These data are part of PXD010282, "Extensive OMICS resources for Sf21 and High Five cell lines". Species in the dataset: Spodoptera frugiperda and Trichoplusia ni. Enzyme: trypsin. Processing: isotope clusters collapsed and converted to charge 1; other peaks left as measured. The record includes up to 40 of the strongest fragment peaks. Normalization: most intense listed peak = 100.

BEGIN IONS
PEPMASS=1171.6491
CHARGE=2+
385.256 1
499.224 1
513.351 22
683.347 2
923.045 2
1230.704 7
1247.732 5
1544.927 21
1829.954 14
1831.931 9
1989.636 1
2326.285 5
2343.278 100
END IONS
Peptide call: C[+39.9949]LIEALDAILPPARPTDKPLR
Conf.: 35%
Precursor neutral mass: 2341.284 Da
Fragment ions: 385.256 [y3] | 499.224 [b4] | 513.351 [y4] | 683.347 [b6] | 1230.704 [y11-NH3] | 1247.732 [y11] | 1544.927 [y14] | 1829.954 [b17]